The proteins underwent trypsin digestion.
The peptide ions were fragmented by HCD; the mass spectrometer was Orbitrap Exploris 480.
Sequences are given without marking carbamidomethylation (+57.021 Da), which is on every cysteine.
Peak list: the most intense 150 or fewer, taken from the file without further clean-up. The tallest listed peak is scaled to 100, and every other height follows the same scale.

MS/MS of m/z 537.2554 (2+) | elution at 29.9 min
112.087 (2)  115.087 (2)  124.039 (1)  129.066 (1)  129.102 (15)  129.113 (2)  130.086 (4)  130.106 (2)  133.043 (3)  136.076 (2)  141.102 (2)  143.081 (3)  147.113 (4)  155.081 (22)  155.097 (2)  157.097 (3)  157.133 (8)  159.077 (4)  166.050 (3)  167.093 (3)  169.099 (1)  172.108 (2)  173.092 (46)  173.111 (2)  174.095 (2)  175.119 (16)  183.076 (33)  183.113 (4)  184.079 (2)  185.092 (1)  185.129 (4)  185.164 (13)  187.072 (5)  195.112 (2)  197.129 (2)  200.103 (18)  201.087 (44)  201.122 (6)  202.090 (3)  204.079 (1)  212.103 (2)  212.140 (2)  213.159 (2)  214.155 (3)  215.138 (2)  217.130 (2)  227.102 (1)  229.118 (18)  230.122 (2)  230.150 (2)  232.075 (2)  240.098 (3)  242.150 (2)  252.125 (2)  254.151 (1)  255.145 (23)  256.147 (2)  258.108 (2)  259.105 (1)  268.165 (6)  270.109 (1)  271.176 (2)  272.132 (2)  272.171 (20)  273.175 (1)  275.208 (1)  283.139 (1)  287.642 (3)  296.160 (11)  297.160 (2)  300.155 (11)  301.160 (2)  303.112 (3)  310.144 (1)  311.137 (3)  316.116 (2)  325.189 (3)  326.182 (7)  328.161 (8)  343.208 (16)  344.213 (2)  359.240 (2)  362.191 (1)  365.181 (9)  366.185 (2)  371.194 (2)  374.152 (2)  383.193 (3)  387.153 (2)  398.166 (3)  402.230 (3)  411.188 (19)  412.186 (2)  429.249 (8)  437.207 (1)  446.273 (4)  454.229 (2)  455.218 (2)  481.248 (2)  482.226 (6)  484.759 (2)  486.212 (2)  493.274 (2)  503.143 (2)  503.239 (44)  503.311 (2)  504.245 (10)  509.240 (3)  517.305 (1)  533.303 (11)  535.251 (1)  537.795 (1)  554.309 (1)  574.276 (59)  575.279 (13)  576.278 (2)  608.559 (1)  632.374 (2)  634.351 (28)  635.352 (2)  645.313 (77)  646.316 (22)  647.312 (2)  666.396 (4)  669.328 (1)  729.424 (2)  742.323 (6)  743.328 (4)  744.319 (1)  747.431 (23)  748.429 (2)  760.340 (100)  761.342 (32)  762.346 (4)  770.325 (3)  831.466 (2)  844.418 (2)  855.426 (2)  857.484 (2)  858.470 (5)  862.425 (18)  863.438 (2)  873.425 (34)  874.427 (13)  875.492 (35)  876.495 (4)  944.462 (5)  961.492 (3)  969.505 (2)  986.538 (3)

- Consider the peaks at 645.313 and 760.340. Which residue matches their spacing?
  The peaks are 115.027 apart, matching aspartate (D) with residue mass 115.027.

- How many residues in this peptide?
  A total of 10 residues.

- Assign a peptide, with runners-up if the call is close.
    EALDAACAPR [99%]

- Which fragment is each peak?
  Imm-R-NH3 = 112.087; AA-CO internal = 115.087; Imm-R = 129.113; Imm-C(cam) = 133.043; AP-CO internal = 141.102; AA internal = 143.081; AL-CO internal = 157.133; DA-CO internal = 159.077; AP internal = 169.099; a2 = 173.092; a2 isotope = 174.095; y1 = 175.119; b2-H2O = 183.076; b2-H2O isotope = 184.079; AL internal = 185.129; DA internal = 187.072; b2 = 201.087; LD-CO internal = 201.122; b2 isotope = 202.090; AC-CO internal = 204.079; LD internal = 229.118; LD internal isotope = 230.122; AC internal = 232.075; y2-NH3 = 255.145; y2-NH3 isotope = 256.147; DAA internal = 258.108; y2 = 272.171; y2 isotope = 273.175; y5^2 = 287.642; b3-H2O = 296.160; ALD internal = 300.155; ALD internal isotope = 301.160; AAC internal = 303.112; y3-NH3 = 326.182; y3 = 343.208; y3 isotope = 344.213; ALDA internal = 371.194; AACA internal = 374.152; b4-H2O = 411.188; b5-H2O = 482.226; y4-NH3 = 486.212; y4 = 503.239; y4 isotope = 504.245; y5 = 574.276; y5 isotope = 575.279; y5 2nd isotope = 576.278; y6 = 645.313; y6 isotope = 646.316; y7-H2O = 742.323; y7-H2O isotope = 743.328; y7 = 760.340; y7 isotope = 761.342; y7 2nd isotope = 762.346; y8 = 873.425; y8 isotope = 874.427; y9 = 944.462
Likely co-fragmented peptide: AQQLTSSAIR, charge 2, m/z 537.80; its peaks: b2 = 200.103; b3 = 328.161; y3 = 359.240; y4 = 446.273; y5 = 533.303; y6 = 634.351; y7 = 747.431; y8 = 875.492